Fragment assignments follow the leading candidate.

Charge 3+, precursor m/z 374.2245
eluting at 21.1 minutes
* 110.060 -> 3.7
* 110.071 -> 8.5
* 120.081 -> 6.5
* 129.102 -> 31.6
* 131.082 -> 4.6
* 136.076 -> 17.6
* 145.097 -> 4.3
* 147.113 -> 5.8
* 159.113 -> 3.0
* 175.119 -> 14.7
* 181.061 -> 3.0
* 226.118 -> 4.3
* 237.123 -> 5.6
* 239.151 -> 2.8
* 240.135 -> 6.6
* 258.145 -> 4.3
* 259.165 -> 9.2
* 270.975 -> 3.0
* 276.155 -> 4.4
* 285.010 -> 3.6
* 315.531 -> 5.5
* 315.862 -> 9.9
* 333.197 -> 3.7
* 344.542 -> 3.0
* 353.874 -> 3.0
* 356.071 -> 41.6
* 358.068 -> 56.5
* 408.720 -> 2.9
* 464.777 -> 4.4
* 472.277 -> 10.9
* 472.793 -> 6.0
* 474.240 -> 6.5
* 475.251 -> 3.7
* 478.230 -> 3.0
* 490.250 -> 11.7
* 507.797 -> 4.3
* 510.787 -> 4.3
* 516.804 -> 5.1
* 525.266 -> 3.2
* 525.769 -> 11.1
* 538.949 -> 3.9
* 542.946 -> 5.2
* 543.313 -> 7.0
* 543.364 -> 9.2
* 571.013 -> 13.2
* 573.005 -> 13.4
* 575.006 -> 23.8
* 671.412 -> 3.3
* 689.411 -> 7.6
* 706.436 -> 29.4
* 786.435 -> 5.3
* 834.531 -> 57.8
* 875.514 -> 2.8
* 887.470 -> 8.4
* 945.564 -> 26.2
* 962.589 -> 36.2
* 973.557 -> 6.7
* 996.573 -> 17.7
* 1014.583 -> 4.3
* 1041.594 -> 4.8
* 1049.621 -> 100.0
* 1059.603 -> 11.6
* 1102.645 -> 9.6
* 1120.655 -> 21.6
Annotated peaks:
131.082 a2
136.076 immonium Y
175.119 y1
516.804 y8-NH3++
689.411 y5-NH3
706.436 y5
834.531 y6
945.564 y7-NH3
962.589 y7
1049.621 y8
1120.655 prec
Ranked matches:
  ASQKYVLRR 99%
Chemical formula: C49H85N17O13 | Precursor mass error: +0.4 ppm | Share of listed intensity explained: 41% | Backbone bonds with an ion: 5 of 8 | Source protein: General transcription factor 3C polypeptide 3 (GTF3C3, Q9Y5Q9) | Position in protein: 781-789 | Neutral mass: 1119.652 Da
Likely interfering peptide: ATYDKAPVEK, 3+, precursor 374.53. Ions: y1 147.113, y2 276.155, y4 472.277, y5 543.313, y6 671.412, y7 786.435

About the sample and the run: The sample under study is from Homo sapiens. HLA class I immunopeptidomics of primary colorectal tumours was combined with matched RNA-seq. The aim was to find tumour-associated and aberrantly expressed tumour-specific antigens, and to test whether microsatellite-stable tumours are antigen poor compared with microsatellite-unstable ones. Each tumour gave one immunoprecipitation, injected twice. The sample: material: primary tumor tissue (colon); clinical group: colorectal adenocarcinoma; extract: HLA class I peptides (W6/32 immunoprecipitation). Note that the peptides were measured with no protease digestion. The mass spectrometer used for acquisition was Orbitrap Ascend.